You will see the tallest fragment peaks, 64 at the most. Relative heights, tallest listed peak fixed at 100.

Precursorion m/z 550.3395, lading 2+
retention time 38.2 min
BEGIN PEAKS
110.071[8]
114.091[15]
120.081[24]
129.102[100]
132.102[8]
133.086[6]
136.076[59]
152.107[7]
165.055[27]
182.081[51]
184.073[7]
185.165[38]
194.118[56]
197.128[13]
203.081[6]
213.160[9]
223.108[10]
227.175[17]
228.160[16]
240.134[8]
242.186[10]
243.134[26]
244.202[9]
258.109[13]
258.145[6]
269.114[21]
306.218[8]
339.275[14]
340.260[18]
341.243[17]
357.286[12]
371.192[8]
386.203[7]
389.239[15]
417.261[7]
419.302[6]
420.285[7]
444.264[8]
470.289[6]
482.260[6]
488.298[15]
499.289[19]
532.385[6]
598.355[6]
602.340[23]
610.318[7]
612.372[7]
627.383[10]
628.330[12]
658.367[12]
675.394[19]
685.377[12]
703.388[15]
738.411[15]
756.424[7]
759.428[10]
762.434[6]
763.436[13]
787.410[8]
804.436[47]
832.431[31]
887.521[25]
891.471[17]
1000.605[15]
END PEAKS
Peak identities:
132.10 → y1+ +L
389.24 → y3+ +KE
759.43 → y6+ +EQI
887.52 → y7+ +K
444.26 → y7++
1000.61 → y8+ +L
213.16 → b2+ +VL
598.36 → b5+ +KEQ
114.09 → y1-H2O+
243.13 → y2-H2O+
612.37 → y5-H2O+
185.17 → a2+
Best hit: VLKEQIKEL
Match confidence: 0.99
Modified residues: none
Chemical formula: C50H90N12O15
Calculated mass: 1098.6649 Da
Matched intensity: 17%
Bonds covered: 6 of 8
Precursor neutral mass: 1098.664 Da
Probably co-isolated: RIFANTESY (2+), giving y1+ 182.08, y2+ 269.11, b3+ 417.26, b4+ 488.30, b5+ 602.34, b6+ 703.39, b7+ 832.43

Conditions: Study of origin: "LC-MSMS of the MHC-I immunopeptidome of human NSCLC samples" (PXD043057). Organism of origin: Homo sapiens. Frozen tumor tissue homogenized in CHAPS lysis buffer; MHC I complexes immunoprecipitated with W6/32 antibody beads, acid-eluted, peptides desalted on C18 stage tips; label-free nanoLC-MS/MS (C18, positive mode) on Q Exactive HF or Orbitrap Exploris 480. Experimental condition: material: lung tumor tissue; clinical group: non-small cell lung carcinoma; extract: MHC class I immunoprecipitation (W6/32), eluted peptides. Measurement was carried out with no protease digestion.